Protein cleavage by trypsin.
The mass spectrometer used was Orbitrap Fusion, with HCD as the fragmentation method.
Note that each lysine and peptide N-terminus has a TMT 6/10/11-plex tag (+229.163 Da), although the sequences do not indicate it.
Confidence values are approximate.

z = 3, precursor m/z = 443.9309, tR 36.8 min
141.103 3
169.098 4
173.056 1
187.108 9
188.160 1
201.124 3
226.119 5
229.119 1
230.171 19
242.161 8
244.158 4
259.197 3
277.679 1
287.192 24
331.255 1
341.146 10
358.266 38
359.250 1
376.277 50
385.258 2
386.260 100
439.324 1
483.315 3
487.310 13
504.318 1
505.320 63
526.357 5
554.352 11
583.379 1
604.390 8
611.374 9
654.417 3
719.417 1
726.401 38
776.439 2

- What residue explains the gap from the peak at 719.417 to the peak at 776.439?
  Delta = 57.022; match: glycine (G) (residue mass 57.021).

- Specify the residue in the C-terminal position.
  Lysine, i.e. K.

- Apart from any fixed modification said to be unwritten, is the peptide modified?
  The answer is no.

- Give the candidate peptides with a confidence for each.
    GVPAGDVEK | 0.99

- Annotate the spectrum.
  int PA-CO (141.103), int PA (169.098), int GD (173.056), int VE-CO (201.124), int PAG (226.119), int VE (229.119), whole tag (230.171), y2-H2O^2 (244.158), a1 (259.197), b1 (287.192), int PAGD (341.146), a2 (358.266), y1-NH3 (359.250), y1 (376.277), b2 (386.260), b3 (483.315), y2-H2O (487.310), y2 (505.320), a4 (526.357), b4 (554.352), a5 (583.379), y3 (604.390), b5 (611.374), y4 (719.417), b6 (726.401), y5 (776.439)